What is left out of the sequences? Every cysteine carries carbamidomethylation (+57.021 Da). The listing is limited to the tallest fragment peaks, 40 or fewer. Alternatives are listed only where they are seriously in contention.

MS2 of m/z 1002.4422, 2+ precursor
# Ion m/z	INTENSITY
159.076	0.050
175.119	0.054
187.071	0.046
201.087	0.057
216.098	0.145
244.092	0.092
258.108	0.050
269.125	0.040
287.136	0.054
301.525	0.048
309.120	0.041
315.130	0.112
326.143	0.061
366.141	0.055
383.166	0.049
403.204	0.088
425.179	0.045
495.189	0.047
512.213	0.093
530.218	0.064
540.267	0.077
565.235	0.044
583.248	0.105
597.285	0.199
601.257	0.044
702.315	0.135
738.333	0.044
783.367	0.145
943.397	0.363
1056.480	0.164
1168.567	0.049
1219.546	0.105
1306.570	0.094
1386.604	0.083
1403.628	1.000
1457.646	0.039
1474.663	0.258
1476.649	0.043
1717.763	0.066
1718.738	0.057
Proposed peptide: SAGAGGEAPSYICWGHNNR
Reliability: near certain, 99%
Elemental formula: C84H122N28O28S
Cleavages seen: 14 of 18
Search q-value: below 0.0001
Fragment ions:
175.119 → y1
403.204 → y3
540.267 → y4
597.285 → y5
783.367 → y6
943.397 → y7
1056.480 → y8
1219.546 → y9
1306.570 → y10
1403.628 → y11
702.315 → y11++
1474.663 → y12
1717.763 → y15
159.076 → b2
216.098 → b3
287.136 → b4
530.218 → b7
601.257 → b8
1386.604 → y11-NH3
1457.646 → y12-NH3
269.125 → b4-H2O
326.143 → b5-H2O
383.166 → b6-H2O
512.213 → b7-H2O
583.248 → b8-H2O
187.071 → GE internal
201.087 → EA internal
244.092 → GGE internal
258.108 → GEA internal
315.130 → AGGE internal

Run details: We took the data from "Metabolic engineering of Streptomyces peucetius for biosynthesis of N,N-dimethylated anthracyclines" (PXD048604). Material from Streptomyces peucetius subsp. caesius was analysed. The proteins underwent trypsin digestion. Precursors were fragmented using HCD; instrument: Q Exactive HF.